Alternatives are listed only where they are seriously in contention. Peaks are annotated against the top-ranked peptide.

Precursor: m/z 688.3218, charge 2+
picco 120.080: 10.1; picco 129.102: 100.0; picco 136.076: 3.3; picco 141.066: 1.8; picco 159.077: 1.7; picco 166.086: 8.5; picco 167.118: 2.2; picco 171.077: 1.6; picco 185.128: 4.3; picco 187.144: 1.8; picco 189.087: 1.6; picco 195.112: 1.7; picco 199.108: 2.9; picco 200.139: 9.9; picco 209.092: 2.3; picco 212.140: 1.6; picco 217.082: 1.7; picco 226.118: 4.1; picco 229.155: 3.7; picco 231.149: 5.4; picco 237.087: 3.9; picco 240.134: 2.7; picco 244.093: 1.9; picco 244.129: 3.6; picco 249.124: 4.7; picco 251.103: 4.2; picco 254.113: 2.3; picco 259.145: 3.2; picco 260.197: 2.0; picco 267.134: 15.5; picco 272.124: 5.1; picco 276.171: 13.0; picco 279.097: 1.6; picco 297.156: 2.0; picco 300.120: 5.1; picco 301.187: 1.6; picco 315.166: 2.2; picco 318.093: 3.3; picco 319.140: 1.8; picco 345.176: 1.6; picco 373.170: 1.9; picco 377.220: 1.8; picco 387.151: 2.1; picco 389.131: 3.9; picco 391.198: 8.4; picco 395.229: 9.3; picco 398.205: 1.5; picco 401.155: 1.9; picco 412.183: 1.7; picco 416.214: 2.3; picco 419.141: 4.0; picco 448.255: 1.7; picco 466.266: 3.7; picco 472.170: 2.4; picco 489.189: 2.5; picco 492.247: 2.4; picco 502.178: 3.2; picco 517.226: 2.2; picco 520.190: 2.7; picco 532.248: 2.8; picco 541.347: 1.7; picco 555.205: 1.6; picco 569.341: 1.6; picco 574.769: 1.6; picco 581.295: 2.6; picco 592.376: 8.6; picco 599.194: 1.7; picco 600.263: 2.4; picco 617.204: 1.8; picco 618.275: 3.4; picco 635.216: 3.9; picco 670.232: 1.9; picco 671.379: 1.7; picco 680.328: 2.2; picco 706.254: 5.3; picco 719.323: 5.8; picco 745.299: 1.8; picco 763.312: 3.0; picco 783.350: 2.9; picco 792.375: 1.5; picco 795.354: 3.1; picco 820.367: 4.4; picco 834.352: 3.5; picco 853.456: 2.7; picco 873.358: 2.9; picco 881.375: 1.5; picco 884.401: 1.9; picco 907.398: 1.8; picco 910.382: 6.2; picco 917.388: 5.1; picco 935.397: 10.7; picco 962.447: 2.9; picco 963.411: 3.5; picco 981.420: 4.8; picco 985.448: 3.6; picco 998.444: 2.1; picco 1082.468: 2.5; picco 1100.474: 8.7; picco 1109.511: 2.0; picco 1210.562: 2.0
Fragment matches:
y_1	166.086
y_2	267.134
y_3	395.229
y_4	466.266
y_5	581.295
y_7	783.350
y_8	884.401
y_9	985.448
y_10	1100.474
b_2	276.171
b_3	391.198
b_4	492.247
b_6	680.328
b_7	795.354
b_8	910.382
b_9	981.420
b_10	1109.511
b_11	1210.562
y_2-H2O	249.124
y_3-H2O	377.220
y_4-H2O	448.255
y_10-H2O	1082.468
b_2-NH3	259.145
b_9-H2O	963.411
int AKT	301.187
int DAK	315.166
int SDD	318.093
int KDT	345.176
int SDDA	389.131
int DAKT	416.214
int TSDD	419.141
imm. F	120.080
Interpretation: FKDTTSDDAKTF
Assignment confidence: firm, 99%
Runners-up: n/a
Formula: C60H90N14O23
Calculated monoisotopic mass: 1374.6303 Da
Intensity explained: 33%
Cleavages seen: 10 of 11
Protein's organism: Caenorhabditis elegans
Observed mass: 1374.629 Da
Order not shown by the fragments: F1-K2

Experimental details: This sample is of Caenorhabditis elegans origin. The sample: strain: syp-4::ha(ie29); gfp::cosa-1(meIs8); genotype: HA-tagged SYP-4, GFP-tagged COSA-1; material: meiotic nuclei from germline; time: young adult (48 hours after L1); medium: peptone-enriched nematode growth medium with E. coli OP50; treatment: bait: anti-HA antibody (SYP-4::HA); extract: anti-HA immunoprecipitation, in-gel digestion. Proteins were proteolysed with chymotrypsin.